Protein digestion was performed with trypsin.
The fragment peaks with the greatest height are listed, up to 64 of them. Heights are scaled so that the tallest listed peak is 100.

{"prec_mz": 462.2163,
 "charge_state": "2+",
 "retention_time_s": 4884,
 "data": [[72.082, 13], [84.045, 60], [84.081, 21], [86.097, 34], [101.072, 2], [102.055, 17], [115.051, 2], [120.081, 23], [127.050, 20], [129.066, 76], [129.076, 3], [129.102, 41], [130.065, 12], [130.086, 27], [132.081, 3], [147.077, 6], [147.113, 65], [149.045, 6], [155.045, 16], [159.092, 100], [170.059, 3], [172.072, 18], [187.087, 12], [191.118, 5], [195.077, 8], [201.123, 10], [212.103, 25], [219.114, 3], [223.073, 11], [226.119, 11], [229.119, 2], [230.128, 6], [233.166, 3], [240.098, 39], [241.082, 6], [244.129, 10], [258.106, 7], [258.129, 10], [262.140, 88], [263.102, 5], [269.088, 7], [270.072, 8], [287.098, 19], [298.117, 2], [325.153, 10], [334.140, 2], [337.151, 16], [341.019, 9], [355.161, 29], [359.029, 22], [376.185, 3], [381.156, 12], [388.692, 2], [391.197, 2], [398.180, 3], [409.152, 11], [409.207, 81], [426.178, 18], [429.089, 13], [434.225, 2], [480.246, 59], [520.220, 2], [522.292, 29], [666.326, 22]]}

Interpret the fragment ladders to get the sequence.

The 2+ precursor ion, m/z 462.2163, has neutral mass 922.418 Da.

From the C-terminus, the y series, with water plus one proton (19.018) as its origin:
y1 147.113: +128.095 = K
y2 262.140: +115.027 = D
y3 409.207: +147.067 = F
y4 480.246: +71.039 = A
y5 666.326: +186.080 = W
What is left from the last y ion to MH+: 257.10 = a mass that would fit A + W, or C(+57.02) + P, or E + Q

That gives [257.10]WAFDK; these steps do not settle the rest.

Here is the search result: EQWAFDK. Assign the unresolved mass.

257.10: EQ, 257.101 by calculation
Calculated mass 922.418 Da; observed 922.418 Da.

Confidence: 99%
Peaks accounted for: 84.045: immonium E-H2O; 84.081: immonium K-NH3; 101.072: immonium Q; 102.055: a1; 120.081: immonium F; 129.102: y1-H2O; 130.086: y1-NH3; 147.113: y1; 159.092: immonium W; 191.118: internal AF-CO; 219.114: internal AF; 240.098: b2-H2O; 241.082: b2-NH3; 244.129: y2-H2O; 258.106: b2; 262.140: y2; 263.102: internal FD; 325.153: y5-NH3(2+); 334.140: internal AFD; 388.692: y6-H2O(2+); 391.197: y3-H2O; 409.207: y3; 426.178: b3-H2O; 480.246: y4; 520.220: internal WAFD; 666.326: y5